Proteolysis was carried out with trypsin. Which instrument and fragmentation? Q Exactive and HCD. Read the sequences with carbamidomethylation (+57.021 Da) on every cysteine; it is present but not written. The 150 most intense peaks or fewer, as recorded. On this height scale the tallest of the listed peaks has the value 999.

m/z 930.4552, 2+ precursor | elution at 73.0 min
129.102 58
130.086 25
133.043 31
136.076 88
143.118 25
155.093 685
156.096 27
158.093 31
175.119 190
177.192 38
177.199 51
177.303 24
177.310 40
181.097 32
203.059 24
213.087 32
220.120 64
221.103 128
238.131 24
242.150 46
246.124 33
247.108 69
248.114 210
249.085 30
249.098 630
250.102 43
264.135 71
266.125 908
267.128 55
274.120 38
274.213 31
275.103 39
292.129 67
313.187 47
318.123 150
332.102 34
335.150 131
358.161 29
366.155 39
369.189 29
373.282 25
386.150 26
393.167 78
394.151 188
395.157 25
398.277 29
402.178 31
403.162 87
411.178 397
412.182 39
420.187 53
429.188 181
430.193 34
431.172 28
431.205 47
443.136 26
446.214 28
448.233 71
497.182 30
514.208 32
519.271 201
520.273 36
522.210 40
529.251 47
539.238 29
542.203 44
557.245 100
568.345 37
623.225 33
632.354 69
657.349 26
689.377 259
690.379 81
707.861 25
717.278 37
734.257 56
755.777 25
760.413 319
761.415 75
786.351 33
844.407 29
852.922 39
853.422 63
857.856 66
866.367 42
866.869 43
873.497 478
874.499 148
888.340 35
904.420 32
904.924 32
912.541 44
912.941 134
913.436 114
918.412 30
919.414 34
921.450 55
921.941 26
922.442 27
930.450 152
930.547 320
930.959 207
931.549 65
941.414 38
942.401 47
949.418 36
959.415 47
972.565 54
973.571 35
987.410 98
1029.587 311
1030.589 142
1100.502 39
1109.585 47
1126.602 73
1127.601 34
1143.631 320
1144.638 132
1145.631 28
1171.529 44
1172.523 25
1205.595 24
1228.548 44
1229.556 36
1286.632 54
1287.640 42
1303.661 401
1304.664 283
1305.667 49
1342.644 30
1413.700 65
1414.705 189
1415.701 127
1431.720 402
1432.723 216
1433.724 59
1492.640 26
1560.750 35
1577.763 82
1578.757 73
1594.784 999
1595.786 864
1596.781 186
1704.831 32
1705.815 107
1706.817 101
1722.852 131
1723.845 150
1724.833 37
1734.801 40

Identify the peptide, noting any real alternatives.
HQYQCNGVLAGIAICR
Reliability: near certain, 99%
Could also be: nothing close

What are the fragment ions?
133.043 = immonium C(cam), 136.076 = immonium Y, 158.093 = y1-NH3+, 175.119 = y1+, 238.131 = a2+, 242.150 = internal LAG, 248.114 = b2-H2O+, 249.098 = b2-NH3+, 250.102 = b2-NH3+ isotope, 264.135 = internal QY-CO, 266.125 = b2+, 267.128 = b2+ isotope, 274.120 = internal IC, 292.129 = internal QY, 313.187 = internal AGIA, 318.123 = y2-NH3+, 332.102 = internal CNG, 335.150 = y2+, 411.178 = b3-H2O+, 412.182 = b3-H2O+ isotope, 420.187 = internal QYQ, 429.188 = b3+, 430.193 = b3+ isotope, 431.172 = internal CNGV, 431.205 = y3-NH3+, 448.233 = y3+, 519.271 = y4+, 520.273 = y4+ isotope, 529.251 = a4+, 539.238 = b4-H2O+, 557.245 = b4+, 632.354 = y5+, 689.377 = y6+, 690.379 = y6+ isotope, 717.278 = b5+, 760.413 = y7+, 761.415 = y7+ isotope, 873.497 = y8+, 874.499 = y8+ isotope, 888.340 = b7+, 921.450 = prec-H2O++, 930.450 = prec++, 930.959 = prec++ isotope, 959.415 = a8+, 972.565 = y9+, 973.571 = y9+ isotope, 987.410 = b8+, 1029.587 = y10+, 1030.589 = y10+ isotope, 1100.502 = b9+, 1126.602 = y11-NH3+, 1127.601 = y11-NH3+ isotope, 1143.631 = y11+, 1144.638 = y11+ isotope, 1171.529 = b10+, 1172.523 = b10+ isotope, 1228.548 = b11+, 1229.556 = b11+ isotope, 1286.632 = y12-NH3+, 1287.640 = y12-NH3+ isotope, 1303.661 = y12+, 1304.664 = y12+ isotope, 1305.667 = y12+ 2nd isotope, 1414.705 = y13-NH3+, 1415.701 = y13-NH3+ isotope, 1431.720 = y13+, 1432.723 = y13+ isotope, 1433.724 = y13+ 2nd isotope, 1577.763 = y14-NH3+, 1578.757 = y14-NH3+ isotope, 1594.784 = y14+, 1595.786 = y14+ isotope, 1596.781 = y14+ 2nd isotope, 1705.815 = y15-NH3+, 1706.817 = y15-NH3+ isotope, 1722.852 = y15+, 1723.845 = y15+ isotope

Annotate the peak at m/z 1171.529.
The identity of the m/z 1171.529 peak is b10+: the first 10 residues (HQYQCNGVLA), charge 1+.

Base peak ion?
m/z 1594.784: y14+, the last 14 residues (YQCNGVLAGIAICR), charge 1+.

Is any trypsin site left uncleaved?
It has none.